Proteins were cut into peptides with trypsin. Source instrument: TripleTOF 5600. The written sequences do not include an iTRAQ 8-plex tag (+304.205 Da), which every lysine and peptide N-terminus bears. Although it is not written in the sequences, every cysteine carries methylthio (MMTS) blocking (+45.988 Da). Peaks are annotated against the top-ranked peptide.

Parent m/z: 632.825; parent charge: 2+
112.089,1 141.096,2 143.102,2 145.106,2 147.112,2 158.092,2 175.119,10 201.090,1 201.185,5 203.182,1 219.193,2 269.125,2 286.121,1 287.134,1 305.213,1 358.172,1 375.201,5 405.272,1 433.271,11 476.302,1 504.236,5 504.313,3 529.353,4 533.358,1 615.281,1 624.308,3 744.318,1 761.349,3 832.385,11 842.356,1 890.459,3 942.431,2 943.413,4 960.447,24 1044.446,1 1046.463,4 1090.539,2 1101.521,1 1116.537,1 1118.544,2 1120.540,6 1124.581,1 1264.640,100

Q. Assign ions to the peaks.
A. 832.385 [y7], 433.271 [b1], 175.119 [y1], 375.201 [y3], 624.308 [prec-NH3^2], 504.313 [b2], 761.349 [y6], 890.459 [b5], 158.092 [y1-NH3], 1090.539 [b7], 112.089 [imm. R-NH3], 744.318 [y6-NH3], 305.213 [whole tag], 287.134 [y2-NH3], 615.281 [y5-H2O], 358.172 [y3-NH3]

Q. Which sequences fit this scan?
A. QAQEEAER
P(correct): 0.99
Alternative assignments: none in contention

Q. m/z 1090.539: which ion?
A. The m/z 1090.539 peak is b7, meaning the first 7 residues (QAQEEAE), charge 1+.